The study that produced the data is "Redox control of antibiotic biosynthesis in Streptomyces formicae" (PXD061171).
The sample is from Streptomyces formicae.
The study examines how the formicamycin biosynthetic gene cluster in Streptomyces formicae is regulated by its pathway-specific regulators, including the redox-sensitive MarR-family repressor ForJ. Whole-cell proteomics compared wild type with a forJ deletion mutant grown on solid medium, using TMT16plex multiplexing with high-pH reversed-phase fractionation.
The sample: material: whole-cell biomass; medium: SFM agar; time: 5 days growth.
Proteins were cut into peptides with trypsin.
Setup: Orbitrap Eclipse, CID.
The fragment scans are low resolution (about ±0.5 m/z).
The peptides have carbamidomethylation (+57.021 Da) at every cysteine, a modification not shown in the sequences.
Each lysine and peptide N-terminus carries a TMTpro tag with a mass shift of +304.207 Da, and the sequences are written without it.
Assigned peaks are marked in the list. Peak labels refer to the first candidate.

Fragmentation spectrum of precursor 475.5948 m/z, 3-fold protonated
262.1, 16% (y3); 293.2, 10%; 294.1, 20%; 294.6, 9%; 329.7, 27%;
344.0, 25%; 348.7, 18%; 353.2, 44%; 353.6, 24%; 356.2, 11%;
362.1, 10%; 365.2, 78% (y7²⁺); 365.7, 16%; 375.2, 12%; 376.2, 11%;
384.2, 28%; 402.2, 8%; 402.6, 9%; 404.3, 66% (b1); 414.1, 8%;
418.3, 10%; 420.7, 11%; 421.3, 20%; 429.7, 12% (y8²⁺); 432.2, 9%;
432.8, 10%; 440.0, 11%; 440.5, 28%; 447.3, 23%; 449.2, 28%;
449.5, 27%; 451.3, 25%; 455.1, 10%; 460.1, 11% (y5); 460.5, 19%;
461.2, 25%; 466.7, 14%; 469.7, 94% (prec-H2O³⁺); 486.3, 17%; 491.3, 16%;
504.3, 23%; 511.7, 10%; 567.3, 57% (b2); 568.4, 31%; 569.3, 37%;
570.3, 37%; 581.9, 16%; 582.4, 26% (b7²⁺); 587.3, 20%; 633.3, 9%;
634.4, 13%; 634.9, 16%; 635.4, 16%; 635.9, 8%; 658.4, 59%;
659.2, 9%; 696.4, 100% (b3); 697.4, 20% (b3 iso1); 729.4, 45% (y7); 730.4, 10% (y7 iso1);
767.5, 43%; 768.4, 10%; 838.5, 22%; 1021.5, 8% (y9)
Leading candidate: VYERLTPGDA (prob. 90%)
PTMs: only the fixed ones; Backbone bonds with an ion: 5 of 9; Species: Streptomyces formicae; Measured neutral mass: 1423.763 Da; Specificity: one end was not made by the enzyme; Stretches of unproven order: R4-L5, T6-P7, G8-A10